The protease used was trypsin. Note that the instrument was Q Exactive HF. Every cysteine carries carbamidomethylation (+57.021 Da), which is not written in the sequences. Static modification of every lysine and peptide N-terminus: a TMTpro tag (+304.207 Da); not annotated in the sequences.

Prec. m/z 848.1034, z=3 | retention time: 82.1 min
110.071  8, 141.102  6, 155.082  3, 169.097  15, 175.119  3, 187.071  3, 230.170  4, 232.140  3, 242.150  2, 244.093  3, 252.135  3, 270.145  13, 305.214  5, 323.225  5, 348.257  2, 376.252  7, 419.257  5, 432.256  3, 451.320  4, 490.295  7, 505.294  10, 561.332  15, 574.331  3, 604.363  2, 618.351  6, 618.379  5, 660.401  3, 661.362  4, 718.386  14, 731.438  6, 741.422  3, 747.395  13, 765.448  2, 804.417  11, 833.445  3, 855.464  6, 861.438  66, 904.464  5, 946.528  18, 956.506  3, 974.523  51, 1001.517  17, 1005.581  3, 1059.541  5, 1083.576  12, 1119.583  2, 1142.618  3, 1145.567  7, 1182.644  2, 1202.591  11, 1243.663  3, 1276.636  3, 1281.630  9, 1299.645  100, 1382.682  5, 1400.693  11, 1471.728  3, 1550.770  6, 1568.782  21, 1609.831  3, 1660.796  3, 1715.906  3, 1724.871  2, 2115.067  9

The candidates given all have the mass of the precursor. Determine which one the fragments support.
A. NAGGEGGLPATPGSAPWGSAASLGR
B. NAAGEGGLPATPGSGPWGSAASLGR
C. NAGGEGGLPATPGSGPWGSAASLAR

NAAGEGGLPATPGSGPWGSAASLGR, candidate B. b and y ions matched in the spectrum: 10 for A, 24 for B and 3 for C.

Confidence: confident
Fragment matches:
int. PA-28: 141.10
int. PG: 155.08
int. PA: 169.10
y1: 175.12
int. GE: 187.07
y2: 232.14
int. GEG: 244.09
int. PAT-18: 252.14
int. PAT: 270.15
intact tag: 305.21
b1: 419.26
y4: 432.26
b2: 490.30
b3: 561.33
y6: 574.33
b4: 618.35
y7: 661.36
y8: 718.39
b5: 747.40
b6: 804.42
a7: 833.45
b7: 861.44
y9: 904.46
a8: 946.53
b8-18: 956.51
b8: 974.52
y10: 1001.52
b10: 1142.62
y12: 1145.57
y13: 1202.59
b11: 1243.66
y14-18: 1281.63
y14: 1299.65
y15-18: 1382.68
y15: 1400.69
y16: 1471.73
y17-18: 1550.77
y17: 1568.78